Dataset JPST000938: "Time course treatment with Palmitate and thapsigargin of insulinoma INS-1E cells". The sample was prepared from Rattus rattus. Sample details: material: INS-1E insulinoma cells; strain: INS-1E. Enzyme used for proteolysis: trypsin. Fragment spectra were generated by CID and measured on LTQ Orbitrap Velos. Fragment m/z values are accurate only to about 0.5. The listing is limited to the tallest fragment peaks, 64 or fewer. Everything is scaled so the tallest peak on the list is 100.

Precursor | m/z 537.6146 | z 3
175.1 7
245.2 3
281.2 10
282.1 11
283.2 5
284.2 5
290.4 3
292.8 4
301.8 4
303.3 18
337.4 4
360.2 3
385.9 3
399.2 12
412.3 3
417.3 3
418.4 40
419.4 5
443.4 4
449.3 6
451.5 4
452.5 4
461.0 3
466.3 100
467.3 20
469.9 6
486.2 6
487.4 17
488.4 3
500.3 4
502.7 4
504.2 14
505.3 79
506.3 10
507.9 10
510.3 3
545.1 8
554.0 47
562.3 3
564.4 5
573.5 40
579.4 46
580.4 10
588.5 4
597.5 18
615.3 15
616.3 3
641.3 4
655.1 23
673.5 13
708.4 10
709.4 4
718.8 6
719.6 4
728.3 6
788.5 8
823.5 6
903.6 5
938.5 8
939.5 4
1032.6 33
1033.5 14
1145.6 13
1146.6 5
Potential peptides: {"[iTRAQ8plex]-LSPADDELYQR": "99%"}
Modifications: an iTRAQ 8-plex tag on the N-terminus
Chemical formula: C63[13C]7H111N18[15N]O24
Calculated mass: 1609.8255 Da
Intensity explained: 79%
Observed mass: 1609.822 Da
Residues whose order the peaks leave open: P3-A4
Peak assignments: y1 (175.1); y2 (303.3); y3 (466.3); y4 (579.4); y5 (708.4); y6 (823.5); y6 2+ (412.3); y7 (938.5); y7 2+ (469.9); y9 2+ (554.0); y10 2+ (597.5); b1 (418.4); b4 (673.5); b5 (788.5); b6 (903.6); b6 2+ (452.5); b7 (1032.6); b8 (1145.6); b8 2+ (573.5); b9 2+ (655.1); y3-NH3 (449.3); y4-NH3 (562.3); b2-H2O (487.4); b5-H2O 2+ (385.9); b6-H2O 2+ (443.4); b7-H2O 2+ (507.9); b8-H2O 2+ (564.4); y8 2+ or b2 (505.3); b1 M+1 (419.4); y3 M+1 (467.3); b2-H2O M+1 (488.4); y4 M+1 (580.4); y5 M+1 (709.4); y7 M+1 (939.5); b7 M+1 (1033.5); b8 M+1 (1146.6)